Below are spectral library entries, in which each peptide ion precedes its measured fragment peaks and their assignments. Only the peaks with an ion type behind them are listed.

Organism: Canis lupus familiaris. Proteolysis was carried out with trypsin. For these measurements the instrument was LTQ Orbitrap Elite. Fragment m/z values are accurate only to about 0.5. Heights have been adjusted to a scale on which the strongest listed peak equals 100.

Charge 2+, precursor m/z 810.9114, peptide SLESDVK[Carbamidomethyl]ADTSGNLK
330.31 6 b3+
357.18 6 y3-NH3+
403.27 10 y8++
431.27 6 y4+
495.98 8 y9++
514.33 23 b5-H2O+
515.24 9 b5-H2O+ isotope
518.42 28 y5+
532.24 16 b5+
545.58 43 y10++
602.96 19 y11++
613.29 17 b6-H2O+
619.38 70 y6+
620.36 19 y6+ isotope
624.30 7 b12++
631.34 27 b6+
646.45 59 y12++
710.85 60 y13++
734.42 52 y7+
735.54 15 y7+ isotope
738.07 19 b14++
767.57 12 y14++
799.54 7 b7-NH3+
802.18 28 parent-H2O++
887.55 10 b8+
972.52 9 y9-H2O+
990.53 100 y9+
991.66 51 y9+ isotope
1002.47 33 b9+
1003.56 20 b9+ isotope
1089.71 72 y10+
1090.67 34 y10+ isotope
1103.55 18 b10+
1204.76 30 y11+
1205.68 19 y11+ isotope
1291.75 19 y12+
1292.80 6 y12+ isotope
1420.81 15 y13+
1421.78 8 y13+ isotope
Conf.: probable, 90%